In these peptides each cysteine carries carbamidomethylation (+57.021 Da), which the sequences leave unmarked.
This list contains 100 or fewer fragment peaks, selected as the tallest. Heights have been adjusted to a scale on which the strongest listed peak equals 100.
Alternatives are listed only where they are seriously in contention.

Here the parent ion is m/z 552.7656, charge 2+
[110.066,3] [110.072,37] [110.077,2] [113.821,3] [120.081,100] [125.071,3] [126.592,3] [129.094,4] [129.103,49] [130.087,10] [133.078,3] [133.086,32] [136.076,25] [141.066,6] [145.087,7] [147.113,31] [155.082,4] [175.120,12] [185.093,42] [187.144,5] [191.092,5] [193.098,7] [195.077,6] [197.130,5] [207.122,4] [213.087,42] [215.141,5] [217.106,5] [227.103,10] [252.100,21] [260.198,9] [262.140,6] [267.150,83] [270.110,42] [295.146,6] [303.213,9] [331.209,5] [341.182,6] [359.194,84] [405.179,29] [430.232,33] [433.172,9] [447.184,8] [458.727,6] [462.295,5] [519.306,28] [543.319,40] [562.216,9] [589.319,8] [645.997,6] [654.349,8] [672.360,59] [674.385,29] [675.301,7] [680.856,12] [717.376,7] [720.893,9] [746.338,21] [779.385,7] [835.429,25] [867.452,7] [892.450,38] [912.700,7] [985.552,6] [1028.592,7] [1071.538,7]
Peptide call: DPGYELAPDK
Assignment confidence: 0.99
Modified residues: none | Elemental formula: C49H73N11O18 | Calculated mass: 1103.5135 Da | Precursor neutral mass: 1103.517 Da
Matched peaks:
147.113: y1
262.140: y2
359.194: y3
430.232: y4
543.319: y5
672.360: y6
835.429: y7
892.450: y8
213.087: b2
270.110: b3
433.172: b4
562.216: b5
675.301: b6
746.338: b7
129.103: y1-H2O
130.087: y1-NH3
341.182: y3-H2O
654.349: y6-H2O
195.077: b2-H2O
252.100: b3-H2O
185.093: a2
405.179: a4
155.082: int(PG)
136.076: immonium Y

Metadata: Sample species: Homo sapiens. For these spectra the fragmentation method was HCD.